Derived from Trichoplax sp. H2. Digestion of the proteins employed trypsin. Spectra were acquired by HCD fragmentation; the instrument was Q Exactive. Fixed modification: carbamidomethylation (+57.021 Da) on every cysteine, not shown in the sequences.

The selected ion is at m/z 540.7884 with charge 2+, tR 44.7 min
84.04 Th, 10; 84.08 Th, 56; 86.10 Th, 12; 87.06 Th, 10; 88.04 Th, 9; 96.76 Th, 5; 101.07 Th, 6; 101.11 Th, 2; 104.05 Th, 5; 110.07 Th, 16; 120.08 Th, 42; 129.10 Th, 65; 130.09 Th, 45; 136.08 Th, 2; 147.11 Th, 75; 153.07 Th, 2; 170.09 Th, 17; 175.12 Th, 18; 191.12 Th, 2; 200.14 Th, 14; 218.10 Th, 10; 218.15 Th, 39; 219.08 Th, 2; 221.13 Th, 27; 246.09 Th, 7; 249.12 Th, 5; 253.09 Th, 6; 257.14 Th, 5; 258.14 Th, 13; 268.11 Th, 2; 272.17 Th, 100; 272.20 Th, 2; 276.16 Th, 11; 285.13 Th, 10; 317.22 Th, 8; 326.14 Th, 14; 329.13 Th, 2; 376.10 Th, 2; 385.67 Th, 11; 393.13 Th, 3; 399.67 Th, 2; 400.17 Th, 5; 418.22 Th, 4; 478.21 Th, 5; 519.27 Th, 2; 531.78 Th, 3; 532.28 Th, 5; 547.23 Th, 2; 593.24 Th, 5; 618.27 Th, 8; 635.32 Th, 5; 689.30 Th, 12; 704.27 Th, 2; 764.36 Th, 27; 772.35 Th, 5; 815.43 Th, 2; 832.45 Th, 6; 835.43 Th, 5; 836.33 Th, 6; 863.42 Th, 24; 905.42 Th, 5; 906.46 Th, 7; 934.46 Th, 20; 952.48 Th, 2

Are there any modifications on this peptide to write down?
No modifications to list.

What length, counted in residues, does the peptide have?
It has 9 residues.

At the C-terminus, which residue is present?
Lysine (K).

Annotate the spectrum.
147.11: y1 +K
218.15: y2 +A
317.22: y3 +V
832.45: y7
249.12: b2 +TF
635.32: b5 +TRE
764.36: b6 +E
863.42: b7 +V
934.46: b8 +A
129.10: y1-H2O
130.09: y1-NH3
200.14: y2-H2O
221.13: a2
835.43: a7
906.46: a8
531.78: precursor-H2O++
84.04: imm E-H2O
84.08: imm K-NH3
101.11: imm K
120.08: imm F

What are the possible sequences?
TFTREEVAK
Reliability: 0.99
Probably co-isolated: NMM[Oxidation]AACDPR (2+), giving y1 175.12, b2 246.09, y2 272.17, b3 393.13, y4 547.23, y5 618.27, y6 689.30, y7 836.33